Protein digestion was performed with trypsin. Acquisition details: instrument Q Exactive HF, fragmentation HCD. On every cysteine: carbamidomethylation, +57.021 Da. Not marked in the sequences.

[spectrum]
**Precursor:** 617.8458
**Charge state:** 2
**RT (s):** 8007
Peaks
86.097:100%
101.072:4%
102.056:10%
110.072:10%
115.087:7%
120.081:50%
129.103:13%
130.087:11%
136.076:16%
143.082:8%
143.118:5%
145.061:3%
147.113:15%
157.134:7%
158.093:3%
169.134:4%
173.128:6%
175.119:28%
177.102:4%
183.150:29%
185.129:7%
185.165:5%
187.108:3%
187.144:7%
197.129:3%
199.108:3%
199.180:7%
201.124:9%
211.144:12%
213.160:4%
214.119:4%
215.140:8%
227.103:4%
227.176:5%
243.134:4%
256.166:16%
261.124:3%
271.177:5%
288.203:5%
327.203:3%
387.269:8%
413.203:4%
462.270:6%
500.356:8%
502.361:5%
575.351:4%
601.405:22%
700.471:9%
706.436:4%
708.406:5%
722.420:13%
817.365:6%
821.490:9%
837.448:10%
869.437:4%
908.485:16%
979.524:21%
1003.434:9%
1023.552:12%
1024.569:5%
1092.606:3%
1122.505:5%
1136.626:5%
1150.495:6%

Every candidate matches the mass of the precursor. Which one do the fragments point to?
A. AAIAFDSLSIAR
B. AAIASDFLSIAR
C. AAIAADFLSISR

Answer: C

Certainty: secure, 98%
Labelled peaks:
ion	m/z
immonium L/I	86.097
immonium F	120.081
y1	175.119
y9	979.524
b3	256.166
y8	908.485
y6	722.420
y7	837.448
LS internal	201.124
b2	143.082
AI internal	185.129
AI-CO internal	157.134
a2	115.087
LS-CO internal	173.128
y4	462.270
y5	575.351
y1-NH3	158.093
b4	327.203
y10	1092.606